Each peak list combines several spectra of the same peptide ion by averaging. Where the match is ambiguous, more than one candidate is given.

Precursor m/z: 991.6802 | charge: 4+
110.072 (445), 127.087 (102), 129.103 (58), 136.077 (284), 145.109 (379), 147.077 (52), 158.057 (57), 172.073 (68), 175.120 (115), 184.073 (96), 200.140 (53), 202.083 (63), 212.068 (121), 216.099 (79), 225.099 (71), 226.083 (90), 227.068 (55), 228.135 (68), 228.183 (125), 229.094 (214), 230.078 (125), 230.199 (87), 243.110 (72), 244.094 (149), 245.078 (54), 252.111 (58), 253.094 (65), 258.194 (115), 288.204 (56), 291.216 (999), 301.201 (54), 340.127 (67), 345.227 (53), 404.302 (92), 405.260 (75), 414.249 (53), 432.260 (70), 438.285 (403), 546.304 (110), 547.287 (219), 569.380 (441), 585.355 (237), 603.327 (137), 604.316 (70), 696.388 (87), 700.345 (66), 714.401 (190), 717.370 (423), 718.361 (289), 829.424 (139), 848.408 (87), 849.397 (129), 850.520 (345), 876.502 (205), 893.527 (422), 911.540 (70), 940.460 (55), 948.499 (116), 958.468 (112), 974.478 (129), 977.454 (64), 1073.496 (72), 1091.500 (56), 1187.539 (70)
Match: [+144.1021]-ISSNGNMQDNNQLYDHSEGHNNYNDEDEFFK[+144.1021]
Confidence: 99%
Modified residues: an iTRAQ 4-plex tag on the N-terminus and an iTRAQ 4-plex tag on K31
Matched intensity: 65%
Bonds covered: 16 of 30
Residues the ladder does not order: Q8-D9, N10-Y23
Peak assignments:
y(1)	291.216
imm H	110.072
b(6)	717.370
y(2)	438.285
whole tag	145.109
b(6) 13C	718.361
imm Y	136.077
y(3)	585.355
int NN	229.094
y(4)	714.401
int QD	244.094
y(5)	829.424
b(5)	603.327
int DN	230.078
b(1)	258.194
y(6)	958.468
b(4)	546.304
int SN-H2O	184.073
y(4)-H2O	696.388
a(1)	230.199
b(7)	848.408
int QD-CO	216.099
y(7)	1073.496
int NQ	243.110
int HS	225.099
y(8)	1187.539
b(3)	432.260
int NG	172.073
int DHS	340.127
b(6)-NH3	700.345
int DH	253.094
int SN	202.083
int HN	252.111
b(9)	1091.500
y(6)-H2O	940.460
int DE-H2O	227.068
int DE	245.078
b(3)-H2O	414.249
b(2)	345.227

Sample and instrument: The analysed material came from Plasmodium falciparum. Fragmentation by HCD.